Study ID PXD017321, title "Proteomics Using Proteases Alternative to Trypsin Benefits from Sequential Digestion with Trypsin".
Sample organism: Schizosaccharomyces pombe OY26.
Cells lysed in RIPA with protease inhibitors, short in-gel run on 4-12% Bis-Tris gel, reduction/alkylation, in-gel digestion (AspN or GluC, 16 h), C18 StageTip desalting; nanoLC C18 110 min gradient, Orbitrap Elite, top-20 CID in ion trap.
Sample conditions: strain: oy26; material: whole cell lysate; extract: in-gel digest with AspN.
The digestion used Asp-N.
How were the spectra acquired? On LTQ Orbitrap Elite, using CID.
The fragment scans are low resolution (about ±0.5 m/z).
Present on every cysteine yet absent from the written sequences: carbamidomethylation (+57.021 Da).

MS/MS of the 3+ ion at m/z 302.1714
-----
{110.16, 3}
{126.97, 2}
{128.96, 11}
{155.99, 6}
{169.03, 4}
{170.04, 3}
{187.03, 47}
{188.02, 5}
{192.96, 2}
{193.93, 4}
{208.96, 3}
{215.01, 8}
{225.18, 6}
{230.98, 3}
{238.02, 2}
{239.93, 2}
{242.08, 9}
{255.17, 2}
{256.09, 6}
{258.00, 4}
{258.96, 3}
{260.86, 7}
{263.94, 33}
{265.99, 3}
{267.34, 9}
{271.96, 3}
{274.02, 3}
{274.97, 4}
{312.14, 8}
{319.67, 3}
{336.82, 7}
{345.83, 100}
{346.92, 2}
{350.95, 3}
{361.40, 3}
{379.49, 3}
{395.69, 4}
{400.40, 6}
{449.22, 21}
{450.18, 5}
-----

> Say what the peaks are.
155.99 = y1, 255.17 = y2, 312.14 = y3, 449.22 = y4, 345.83 = y6²⁺, 263.94 = y7³⁺, 215.01 = b2, 187.03 = a2, 110.16 = immonium H, 450.18 = y4+i

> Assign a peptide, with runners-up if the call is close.
DVLKHGVH (confidence 99%)

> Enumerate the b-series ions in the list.
b2.

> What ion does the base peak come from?
m/z 345.83, ion y6²⁺, the last 6 residues (LKHGVH), charge 2+.